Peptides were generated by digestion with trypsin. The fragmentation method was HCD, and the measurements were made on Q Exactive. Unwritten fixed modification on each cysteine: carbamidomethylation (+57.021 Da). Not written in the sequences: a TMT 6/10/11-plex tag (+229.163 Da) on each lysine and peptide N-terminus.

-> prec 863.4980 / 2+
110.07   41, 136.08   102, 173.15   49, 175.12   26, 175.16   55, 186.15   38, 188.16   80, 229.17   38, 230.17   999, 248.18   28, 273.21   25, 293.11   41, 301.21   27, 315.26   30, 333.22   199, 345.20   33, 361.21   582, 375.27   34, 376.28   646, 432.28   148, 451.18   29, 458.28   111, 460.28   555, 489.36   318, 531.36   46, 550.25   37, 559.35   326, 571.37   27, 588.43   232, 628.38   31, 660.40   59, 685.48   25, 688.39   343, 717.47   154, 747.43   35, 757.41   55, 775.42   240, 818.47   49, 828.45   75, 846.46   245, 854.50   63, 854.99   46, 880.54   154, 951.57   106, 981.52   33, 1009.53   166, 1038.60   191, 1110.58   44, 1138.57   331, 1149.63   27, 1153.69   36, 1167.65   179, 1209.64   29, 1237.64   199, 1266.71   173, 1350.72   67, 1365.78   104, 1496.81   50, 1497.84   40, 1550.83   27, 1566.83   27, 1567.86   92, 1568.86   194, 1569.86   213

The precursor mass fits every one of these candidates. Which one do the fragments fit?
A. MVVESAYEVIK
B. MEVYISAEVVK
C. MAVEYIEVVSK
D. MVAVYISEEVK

A, which is MVVESAYEVIK.

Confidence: confident
Identified fragments: 230.17 is tag ion | 376.28 is y1 | 361.21 is b1 | 460.28 is b2 | 688.39 is b4 | 1138.57 is b8 | 559.35 is b3 | 489.36 is y2 | 846.46 is b6 | 775.42 is b5 | 588.43 is y3 | 333.22 is a1 | 1237.64 is b9 | 1038.60 is y7 | 1167.65 is y8 | 1266.71 is y9 | 1009.53 is b7 | 717.47 is y4 | 880.54 is y5 | 432.28 is a2 | 951.57 is y6 | 1365.78 is y10 | 136.08 is immonium Y | 828.45 is b6-H2O | 1350.72 is b10 | 854.50 is prec-H2O++ | 660.40 is a4 | 757.41 is b5-H2O | 818.47 is a6 | 854.99 is prec-NH3++ | 531.36 is a3 | 1110.58 is a8 | 293.11 is internal-YE | 747.43 is a5 | 981.52 is a7 | 1209.64 is a9 | 451.18 is internal-ESAY